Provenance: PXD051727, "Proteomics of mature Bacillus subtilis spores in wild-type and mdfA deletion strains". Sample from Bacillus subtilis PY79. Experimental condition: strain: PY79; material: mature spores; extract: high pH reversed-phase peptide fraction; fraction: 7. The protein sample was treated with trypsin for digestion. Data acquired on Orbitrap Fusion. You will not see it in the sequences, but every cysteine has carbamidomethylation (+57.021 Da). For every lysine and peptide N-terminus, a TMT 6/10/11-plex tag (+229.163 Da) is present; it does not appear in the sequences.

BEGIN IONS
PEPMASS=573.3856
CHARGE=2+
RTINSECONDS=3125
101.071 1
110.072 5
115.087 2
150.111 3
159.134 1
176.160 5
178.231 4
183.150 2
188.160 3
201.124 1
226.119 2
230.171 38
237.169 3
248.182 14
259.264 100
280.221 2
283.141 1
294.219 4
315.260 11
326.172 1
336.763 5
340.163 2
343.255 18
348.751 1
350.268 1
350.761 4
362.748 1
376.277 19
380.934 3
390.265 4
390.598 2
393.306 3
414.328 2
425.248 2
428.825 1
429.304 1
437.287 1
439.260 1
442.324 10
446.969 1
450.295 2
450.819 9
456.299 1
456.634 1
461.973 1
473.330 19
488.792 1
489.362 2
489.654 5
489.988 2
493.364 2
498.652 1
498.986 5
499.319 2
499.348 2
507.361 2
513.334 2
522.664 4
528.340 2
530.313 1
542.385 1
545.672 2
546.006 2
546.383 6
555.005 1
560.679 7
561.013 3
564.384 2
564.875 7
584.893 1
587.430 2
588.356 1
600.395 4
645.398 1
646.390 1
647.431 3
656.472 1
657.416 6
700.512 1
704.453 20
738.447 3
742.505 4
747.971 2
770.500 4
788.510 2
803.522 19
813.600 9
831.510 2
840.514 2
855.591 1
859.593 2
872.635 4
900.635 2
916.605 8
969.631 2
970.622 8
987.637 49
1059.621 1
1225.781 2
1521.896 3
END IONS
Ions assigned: tag ion (230.171) | y5 (704.453) | y6 (803.522) | y1 (376.277) | b1 (343.255) | a1 (315.260) | b2 (442.324) | precursor-NH3 2+ (564.875) | b5 (657.416) | y3 (546.383) | b4 (600.395) | b6 (770.500) | a6 (742.505) | y4 (647.431) | y2 (489.362) | b3 (499.348) | a2 (414.328) | precursor-H2O 2+ (564.384)
Peptide: LVGTGLK
Chance of being right: 0.99
Not ruled out: n/a
PTMs: only the fixed ones | Molecular formula: C47[13C]8H98N10[15N]2O13 | Protein match: 6,7-dimethyl-8-ribityllumazine synthase (ribH, P11998) | Position in protein: 8-14 | Species: Bacillus subtilis | Order taken from the database: none